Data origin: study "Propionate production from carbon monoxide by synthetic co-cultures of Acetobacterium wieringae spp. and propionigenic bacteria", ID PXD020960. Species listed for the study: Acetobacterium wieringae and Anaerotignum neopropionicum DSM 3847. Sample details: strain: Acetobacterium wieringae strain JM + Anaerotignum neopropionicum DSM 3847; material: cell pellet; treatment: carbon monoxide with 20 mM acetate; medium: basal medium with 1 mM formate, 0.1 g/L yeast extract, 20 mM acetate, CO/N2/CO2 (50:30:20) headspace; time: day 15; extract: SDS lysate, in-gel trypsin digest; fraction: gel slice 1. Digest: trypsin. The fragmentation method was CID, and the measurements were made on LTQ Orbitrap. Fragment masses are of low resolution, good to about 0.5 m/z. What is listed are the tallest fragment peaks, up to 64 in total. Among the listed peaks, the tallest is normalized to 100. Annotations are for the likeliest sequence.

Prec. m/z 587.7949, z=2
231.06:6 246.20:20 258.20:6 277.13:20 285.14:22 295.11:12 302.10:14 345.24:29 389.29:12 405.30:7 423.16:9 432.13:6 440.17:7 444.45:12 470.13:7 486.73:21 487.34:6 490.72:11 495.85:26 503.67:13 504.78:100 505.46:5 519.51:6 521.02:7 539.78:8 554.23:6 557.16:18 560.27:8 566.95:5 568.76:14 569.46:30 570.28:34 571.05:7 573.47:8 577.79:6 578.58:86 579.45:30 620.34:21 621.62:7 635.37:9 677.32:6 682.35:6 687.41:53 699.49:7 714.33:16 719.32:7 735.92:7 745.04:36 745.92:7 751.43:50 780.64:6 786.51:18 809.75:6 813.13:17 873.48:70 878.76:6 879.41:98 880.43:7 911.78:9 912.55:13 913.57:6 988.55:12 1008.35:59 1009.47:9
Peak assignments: 246.20 (y2), 345.24 (y3), 444.45 (y4), 573.47 (y5), 687.41 (y6), 786.51 (y7), 873.48 (y8), 988.55 (y9), 302.10 (b2), 389.29 (b3), 285.14 (b2-NH3), 714.33 (b6-NH3), 578.58 (precursor-H2O 2+)
Suggested sequence: WDSVNEVVAR
Certainty: 99%
Mods: none
Bonds covered: 8 of 9
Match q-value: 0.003
Precursor neutral mass: 1173.575 Da